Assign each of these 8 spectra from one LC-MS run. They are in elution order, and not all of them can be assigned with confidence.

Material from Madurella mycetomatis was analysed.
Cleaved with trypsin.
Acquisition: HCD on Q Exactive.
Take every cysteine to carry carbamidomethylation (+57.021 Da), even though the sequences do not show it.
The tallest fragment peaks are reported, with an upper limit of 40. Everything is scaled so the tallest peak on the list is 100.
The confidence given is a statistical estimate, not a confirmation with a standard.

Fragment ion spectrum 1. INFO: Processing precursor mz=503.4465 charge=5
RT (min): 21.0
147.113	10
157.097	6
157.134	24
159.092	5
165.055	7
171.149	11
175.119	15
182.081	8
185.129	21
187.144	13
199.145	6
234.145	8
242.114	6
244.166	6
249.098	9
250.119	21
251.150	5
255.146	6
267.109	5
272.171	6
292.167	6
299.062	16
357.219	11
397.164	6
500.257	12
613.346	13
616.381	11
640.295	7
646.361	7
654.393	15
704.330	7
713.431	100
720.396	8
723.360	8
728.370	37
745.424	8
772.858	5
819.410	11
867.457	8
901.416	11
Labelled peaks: y1 at 147.11, y2 at 234.15, y12^2+ at 704.33, y13^2+ at 772.86, b2 at 185.13, a2 at 157.13
First choice: AIVPSGASTGQHEACELRDGDKSK
Assignment confidence: 0.60
Close rivals: none in contention

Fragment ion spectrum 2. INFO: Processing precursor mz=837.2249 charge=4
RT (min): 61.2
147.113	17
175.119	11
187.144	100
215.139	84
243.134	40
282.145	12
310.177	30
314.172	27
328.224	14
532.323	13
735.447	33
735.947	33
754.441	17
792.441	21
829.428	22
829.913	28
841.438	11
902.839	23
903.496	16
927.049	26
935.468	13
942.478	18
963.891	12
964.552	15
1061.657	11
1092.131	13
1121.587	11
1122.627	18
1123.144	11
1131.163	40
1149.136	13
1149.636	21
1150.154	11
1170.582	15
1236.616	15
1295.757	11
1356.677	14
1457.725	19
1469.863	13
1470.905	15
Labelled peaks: y1 at 147.11, y2 at 310.18, y12^2+ at 735.45, y19^2+ at 1131.16, y19^3+ at 754.44, b2 at 215.14, b3 at 328.22, a2 at 187.14, int(LE) at 243.13, int(LEA) at 314.17, y12^2+ iso1 at 735.95
First choice: TLLEAIDSIEPPKRPTDKPLRLPLQDVYK
Assignment confidence: 0.90
Close rivals: none in contention
Monoisotopic mass: 3344.8708 Da
Error: -0.1 ppm
Probable co-eluting peptide: ITGSIVFEQESESAPTTITWDITGHDASAKR/4 at m/z 837.66, with y1 at 175.12, y5 at 532.32, y9 at 942.48, y11 at 1170.58, y12 at 1356.68, y13 at 1457.73

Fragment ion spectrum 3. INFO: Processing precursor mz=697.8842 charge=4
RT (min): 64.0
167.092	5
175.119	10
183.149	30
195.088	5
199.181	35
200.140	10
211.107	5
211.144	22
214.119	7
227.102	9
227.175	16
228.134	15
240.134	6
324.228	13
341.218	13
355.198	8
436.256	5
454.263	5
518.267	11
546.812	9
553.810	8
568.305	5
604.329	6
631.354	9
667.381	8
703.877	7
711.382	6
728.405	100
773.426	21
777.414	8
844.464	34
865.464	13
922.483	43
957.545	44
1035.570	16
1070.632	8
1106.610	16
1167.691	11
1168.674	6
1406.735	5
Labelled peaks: y1 at 175.12, y6 at 518.27, y7 at 631.35, y8 at 728.41, y9 at 865.46, y10 at 922.48, y11 at 1035.57, y12 at 1106.61, y12^2+ at 553.81, y16 at 1406.74, y16^2+ at 703.88, y17^2+ at 777.41, b2 at 227.18, b3 at 341.22, y8-NH3 at 711.38, a2 at 199.18, int(GH-CO) at 167.09, int(PL-CO) at 183.15, int(GH) at 195.09, int(LN-CO) at 200.14, int(PL) at 211.14, int(VN) at 214.12, int(PE) at 227.10, int(LN) at 228.13, int(PEK) at 355.20, int(PEKV) at 454.26, int(PEKVN) at 568.31, int(PEKVNV) at 667.38
First choice: LLNLDPEKVNVFGGSVAIGHPLGASGAR
Assignment confidence: 0.90
Close rivals: none in contention
Monoisotopic mass: 2787.5032 Da
Error: +1.6 ppm
Probable co-eluting peptide: LLPILAGSQNLVR/2 at m/z 697.43, with b3 at 324.23, y7 at 773.43, y8 at 844.46, y9 at 957.55, y10 at 1070.63, y11 at 1167.69

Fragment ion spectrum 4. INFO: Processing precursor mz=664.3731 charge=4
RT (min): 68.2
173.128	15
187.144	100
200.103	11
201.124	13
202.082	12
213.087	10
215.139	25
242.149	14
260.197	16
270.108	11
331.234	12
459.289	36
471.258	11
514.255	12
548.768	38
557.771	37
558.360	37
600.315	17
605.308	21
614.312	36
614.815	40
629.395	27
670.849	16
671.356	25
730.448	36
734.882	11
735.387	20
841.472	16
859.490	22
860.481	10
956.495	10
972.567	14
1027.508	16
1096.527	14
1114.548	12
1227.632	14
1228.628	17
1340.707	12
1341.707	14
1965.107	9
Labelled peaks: y2 at 260.20, y3 at 331.23, y5 at 459.29, y6 at 558.36, y7 at 629.40, y8 at 730.45, y9 at 859.49, y10 at 972.57, b2 at 215.14, y9-H2O at 841.47, a2 at 187.14, int(IS-CO) at 173.13, int(GAA) at 200.10, int(IS) at 201.12, int(LQ) at 242.15, int(PGD) at 270.11
First choice: TIPGDKKGESDISILQLETAVGAAIK
Assignment confidence: 0.90
Close rivals: none in contention
Monoisotopic mass: 2653.4538 Da
Error: +3.6 ppm

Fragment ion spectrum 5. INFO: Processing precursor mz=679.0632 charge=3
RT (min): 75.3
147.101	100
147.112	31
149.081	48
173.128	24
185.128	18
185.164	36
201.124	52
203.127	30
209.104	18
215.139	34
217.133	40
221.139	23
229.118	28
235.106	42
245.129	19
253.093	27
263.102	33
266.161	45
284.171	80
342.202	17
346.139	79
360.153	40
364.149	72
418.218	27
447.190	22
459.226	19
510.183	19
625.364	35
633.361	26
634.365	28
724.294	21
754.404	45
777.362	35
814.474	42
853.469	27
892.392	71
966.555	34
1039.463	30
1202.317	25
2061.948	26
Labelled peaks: y1 at 147.11, y2 at 284.17, y5 at 625.36, y6 at 754.40, y7 at 853.47, y8 at 966.56, y2-H2O at 266.16, a2 at 185.16, int(IVE) at 342.20
First choice: VLKLESGSLAAIVEIIDHK
Assignment confidence: 0.90
Close rivals: none in contention
Monoisotopic mass: 2034.1725 Da
Error: -2.3 ppm

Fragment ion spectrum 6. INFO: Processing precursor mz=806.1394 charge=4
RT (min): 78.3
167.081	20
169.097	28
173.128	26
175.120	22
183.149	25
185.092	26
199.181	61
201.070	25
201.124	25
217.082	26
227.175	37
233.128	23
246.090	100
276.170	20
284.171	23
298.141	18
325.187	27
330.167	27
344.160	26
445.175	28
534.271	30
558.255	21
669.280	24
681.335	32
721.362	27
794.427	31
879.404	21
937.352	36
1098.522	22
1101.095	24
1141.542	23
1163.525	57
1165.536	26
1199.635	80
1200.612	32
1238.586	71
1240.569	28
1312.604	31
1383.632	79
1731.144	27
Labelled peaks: y2 at 284.17, y4 at 534.27, y5 at 681.34, y6 at 794.43, y9 at 1141.54, y10 at 1238.59, b2 at 246.09, int(TDL) at 330.17, int(EPSM) at 445.18, int(PSMEI) at 558.26
First choice: MNVTDLVFKPAYNPYTEPSMEIFSYHK
Assignment confidence: 0.90
Close rivals: none in contention
Monoisotopic mass: 3220.5249 Da
Error: +1.1 ppm

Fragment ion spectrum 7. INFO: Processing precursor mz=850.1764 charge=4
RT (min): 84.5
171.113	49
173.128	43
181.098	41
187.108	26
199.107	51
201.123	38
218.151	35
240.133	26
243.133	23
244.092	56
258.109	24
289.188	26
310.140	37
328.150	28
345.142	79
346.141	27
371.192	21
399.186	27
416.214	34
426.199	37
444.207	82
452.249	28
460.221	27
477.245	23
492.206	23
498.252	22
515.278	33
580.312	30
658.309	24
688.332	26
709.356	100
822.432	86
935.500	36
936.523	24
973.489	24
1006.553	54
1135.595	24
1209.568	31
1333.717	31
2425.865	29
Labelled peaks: y2 at 218.15, y3 at 289.19, y4 at 452.25, y5 at 580.31, y6 at 709.36, y7 at 822.43, y9 at 1006.55, y10 at 1135.60, y12 at 1333.72, b2 at 201.12, b5 at 444.21, b3-H2O at 240.13, b5-H2O at 426.20, a2 at 173.13, a5 at 416.21, int(PT-CO) at 171.11, int(PT-H2O) at 181.10, int(PT) at 199.11, int(LE) at 243.13, int(GAD) at 244.09, int(EQ) at 258.11, int(PTE-H2O) at 310.14, int(PTE) at 328.15, int(TGAD) at 345.14, int(IEQ) at 371.19, int(PTEA) at 399.19, int(PYAQ) at 460.22, int(EQYA) at 492.21
First choice: VTGADVPTPYAQKLEEMSFPTEALIEQYAAK
Assignment confidence: 0.90
Close rivals: none in contention
Monoisotopic mass: 3396.6799 Da
Error: -1.0 ppm

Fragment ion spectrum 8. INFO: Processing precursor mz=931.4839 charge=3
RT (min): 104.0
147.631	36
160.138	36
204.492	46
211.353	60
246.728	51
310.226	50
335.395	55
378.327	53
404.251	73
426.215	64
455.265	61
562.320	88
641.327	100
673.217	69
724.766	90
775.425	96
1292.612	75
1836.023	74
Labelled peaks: y4 at 404.25, y6 at 562.32, y9 at 775.43, y13^2+ at 641.33, int(PPFL) at 455.27
First choice: DQKPTVLGM[Oxidation]PPFLADFLMGGVSAAVSK
Assignment confidence: 0.30
Close rivals: DQKPTVLGMPPFLADFLM[Oxidation]GGVSAAVSK (confidence 0.30)
The fragments leave the site open.